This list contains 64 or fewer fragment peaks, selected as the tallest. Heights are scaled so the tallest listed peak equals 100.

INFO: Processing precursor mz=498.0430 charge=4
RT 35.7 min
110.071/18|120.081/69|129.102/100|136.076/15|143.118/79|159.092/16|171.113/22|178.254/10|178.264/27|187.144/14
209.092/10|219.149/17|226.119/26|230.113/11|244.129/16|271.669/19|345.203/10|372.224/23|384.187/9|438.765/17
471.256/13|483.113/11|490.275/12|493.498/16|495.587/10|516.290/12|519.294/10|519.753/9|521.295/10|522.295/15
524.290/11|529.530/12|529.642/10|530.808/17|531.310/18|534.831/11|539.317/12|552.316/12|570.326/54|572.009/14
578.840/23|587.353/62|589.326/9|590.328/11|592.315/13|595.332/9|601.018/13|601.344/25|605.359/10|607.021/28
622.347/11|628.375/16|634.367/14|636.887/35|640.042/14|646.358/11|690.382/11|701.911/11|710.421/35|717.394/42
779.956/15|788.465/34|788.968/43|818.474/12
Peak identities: 690.382 = y6, 818.474 = y7 +K, 530.808 = y9++ +NK, 587.353 = y10++ +L, 636.887 = y11++ +V, 710.421 = y12++ +F, 788.465 = y14++ +GV, 607.021 = y16+++ +DK, 640.042 = y17+++ +V, 171.113 = b2 +AV, 471.256 = b5 +DKG, 570.326 = b6 +V, 717.394 = b7 +F, 522.295 = b10++ +VLN, 578.840 = y10-NH3++, 628.375 = y11-NH3++, 701.911 = y12-NH3++, 779.956 = y14-NH3++, 552.316 = b6-H2O, 143.118 = a2, 230.113 = int(TQ), 244.129 = int(DK), 120.081 = immonium F, 531.310 = y9++ 13C, 788.968 = y14++ 13C
Best candidate: AVDKGVFVLNKKNKLTQS
Confidence in the match: 99%
Close rivals: none
Mods: none; Formula: C89H153N25O26; Calculated mass: 1988.1419 Da; Intensity explained: 53%; Backbone bonds with an ion: 11 of 17; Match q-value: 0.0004; Species: Homo sapiens; Neutral mass: 1988.143 Da; Order taken from the database: D3-K4, N13-S18

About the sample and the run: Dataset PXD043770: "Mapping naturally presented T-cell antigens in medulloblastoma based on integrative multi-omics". The sample was taken from Homo sapiens. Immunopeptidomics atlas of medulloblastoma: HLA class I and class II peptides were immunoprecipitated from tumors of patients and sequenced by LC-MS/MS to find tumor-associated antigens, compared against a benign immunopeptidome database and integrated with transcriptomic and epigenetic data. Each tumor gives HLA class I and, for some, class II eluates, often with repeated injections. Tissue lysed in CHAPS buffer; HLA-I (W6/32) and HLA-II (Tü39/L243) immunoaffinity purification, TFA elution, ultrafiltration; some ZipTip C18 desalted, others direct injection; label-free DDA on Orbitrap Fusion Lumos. Conditions of this sample: material: brain tumor tissue; clinical group: medulloblastoma; extract: HLA class II immunoprecipitation (Tü39 and L243). Measurement was carried out with no protease digestion. Acquisition: HCD on Orbitrap Fusion Lumos.